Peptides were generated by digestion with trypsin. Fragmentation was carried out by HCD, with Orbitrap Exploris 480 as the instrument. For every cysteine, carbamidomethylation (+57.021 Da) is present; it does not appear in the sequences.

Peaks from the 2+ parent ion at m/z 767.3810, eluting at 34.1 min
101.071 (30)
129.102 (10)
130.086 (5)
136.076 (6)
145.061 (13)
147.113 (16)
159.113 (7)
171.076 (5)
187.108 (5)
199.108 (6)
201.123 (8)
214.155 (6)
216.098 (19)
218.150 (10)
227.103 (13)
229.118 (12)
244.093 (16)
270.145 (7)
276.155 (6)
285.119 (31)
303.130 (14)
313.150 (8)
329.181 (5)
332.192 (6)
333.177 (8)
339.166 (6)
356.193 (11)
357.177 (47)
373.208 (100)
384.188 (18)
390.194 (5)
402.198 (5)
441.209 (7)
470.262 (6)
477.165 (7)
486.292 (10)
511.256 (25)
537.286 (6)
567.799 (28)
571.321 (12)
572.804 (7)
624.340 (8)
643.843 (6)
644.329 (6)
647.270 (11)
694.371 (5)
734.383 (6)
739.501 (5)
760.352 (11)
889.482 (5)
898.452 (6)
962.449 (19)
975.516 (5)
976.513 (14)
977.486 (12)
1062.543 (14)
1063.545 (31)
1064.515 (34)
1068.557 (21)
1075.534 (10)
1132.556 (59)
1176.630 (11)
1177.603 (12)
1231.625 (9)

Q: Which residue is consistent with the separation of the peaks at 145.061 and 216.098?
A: gap=71.037; residue=alanine (A); residue mass=71.037

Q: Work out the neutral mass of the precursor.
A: Mass (neutral) 1532.747 Da, computed as (m/z − 1.00728) × 2.

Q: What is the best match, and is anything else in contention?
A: SGASVGIDDM[Oxidation]VIPEK
Chance of being right: 90%

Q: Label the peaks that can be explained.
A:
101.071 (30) none
129.102 (10) y1-H2O
130.086 (5) y1-NH3
136.076 (6) none
145.061 (13) b2
147.113 (16) y1
159.113 (7) none
171.076 (5) none
187.108 (5) none
199.108 (6) none
201.123 (8) none
214.155 (6) none
216.098 (19) b3
218.150 (10) none
227.103 (13) none
229.118 (12) none
244.093 (16) none
270.145 (7) none
276.155 (6) y2
285.119 (31) b4-H2O
303.130 (14) b4
313.150 (8) none
329.181 (5) none
332.192 (6) none
333.177 (8) none
339.166 (6) none
356.193 (11) none
357.177 (47) none
373.208 (100) y3
384.188 (18) b5-H2O
390.194 (5) none
402.198 (5) b5
441.209 (7) b6-H2O
470.262 (6) none
477.165 (7) int DDM[Oxidation]V
486.292 (10) y4
511.256 (25) none
537.286 (6) none
567.799 (28) none
571.321 (12) none
572.804 (7) none
624.340 (8) none
643.843 (6) none
644.329 (6) none
647.270 (11) none
694.371 (5) none
734.383 (6) none
739.501 (5) none
760.352 (11) none
889.482 (5) none
898.452 (6) y8-CH4SO
962.449 (19) y8
975.516 (5) none
976.513 (14) none
977.486 (12) none
1062.543 (14) none
1063.545 (31) none
1064.515 (34) none
1068.557 (21) y10-CH4SO
1075.534 (10) y9
1132.556 (59) y10
1176.630 (11) none
1177.603 (12) none
1231.625 (9) y11
Likely interfering peptide: IDQLSSDVQTLNAK, charge 2, m/z 766.40; its peaks: y2 218.150, b2 229.118, y3 332.192, b3 357.177, b4 470.262, b6 644.329, y9 975.516, y10 1062.543